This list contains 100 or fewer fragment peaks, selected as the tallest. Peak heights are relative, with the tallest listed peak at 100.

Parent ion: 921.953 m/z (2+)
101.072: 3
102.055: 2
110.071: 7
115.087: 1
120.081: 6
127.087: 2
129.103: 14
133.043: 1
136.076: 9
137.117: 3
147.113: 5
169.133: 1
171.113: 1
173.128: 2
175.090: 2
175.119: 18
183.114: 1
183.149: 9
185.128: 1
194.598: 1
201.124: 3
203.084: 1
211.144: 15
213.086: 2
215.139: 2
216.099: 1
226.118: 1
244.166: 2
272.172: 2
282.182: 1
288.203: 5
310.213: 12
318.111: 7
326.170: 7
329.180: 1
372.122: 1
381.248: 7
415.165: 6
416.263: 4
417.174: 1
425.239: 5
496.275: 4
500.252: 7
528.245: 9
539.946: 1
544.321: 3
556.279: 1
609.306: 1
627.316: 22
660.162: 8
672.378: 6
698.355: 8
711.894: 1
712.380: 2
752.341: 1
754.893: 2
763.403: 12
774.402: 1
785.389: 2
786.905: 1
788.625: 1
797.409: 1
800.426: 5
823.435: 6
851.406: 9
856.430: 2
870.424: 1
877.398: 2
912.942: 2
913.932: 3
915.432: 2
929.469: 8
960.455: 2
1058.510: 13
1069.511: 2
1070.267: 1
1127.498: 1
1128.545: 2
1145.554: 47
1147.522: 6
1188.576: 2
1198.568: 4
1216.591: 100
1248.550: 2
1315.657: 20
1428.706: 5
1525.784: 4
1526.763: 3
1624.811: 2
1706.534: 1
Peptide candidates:
1) AMDPLVASEEQQQQLR (prob. 99%)
Modified residues: none
Share of listed intensity explained: 72%
Bond coverage: 14 of 15
From protein: WIZ zinc finger (WIZ, A0A8V0XKD4)
Neutral mass: 1841.891 Da
Stretches of unproven order: A1-M2
Annotation:
| m/z | ion |
|---|---|
| 175.119 | y1 |
| 288.203 | y2 |
| 416.263 | y3 |
| 544.321 | y4 |
| 672.378 | y5 |
| 800.426 | y6 |
| 929.469 | y7 |
| 1058.510 | y8 |
| 1145.554 | y9 |
| 1216.591 | y10 |
| 1315.657 | y11 |
| 1525.784 | y13 |
| 763.403 | y13++ |
| 203.084 | b2 |
| 318.111 | b3 |
| 415.165 | b4 |
| 528.245 | b5 |
| 627.316 | b6 |
| 698.355 | b7 |
| 785.389 | b8 |
| 1128.545 | y9-NH3 |
| 1198.568 | y10-H2O |
| 754.893 | y13-NH3++ |
| 609.306 | b6-H2O |
| 175.090 | a2 |
| 500.252 | a5 |
| 912.942 | precursor-H2O++ |
| 171.113 | int. VA |
| 183.149 | int. PL-CO |
| 211.144 | int. PL |
| 213.086 | int. DP |
| 310.213 | int. PLV |
| 326.170 | int. DPL |
| 381.248 | int. PLVA |
| 425.239 | int. DPLV |
| 101.072 | immonium Q |
| 102.055 | immonium E |

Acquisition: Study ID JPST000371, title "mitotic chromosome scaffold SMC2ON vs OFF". Sample: Gallus gallus. Recorded for this sample: material: mitotic chromosome scaffold; silac mix: SMC2 on versus SMC2 off. Proteins were proteolysed with trypsin. Spectra were acquired on LTQ Orbitrap Velos.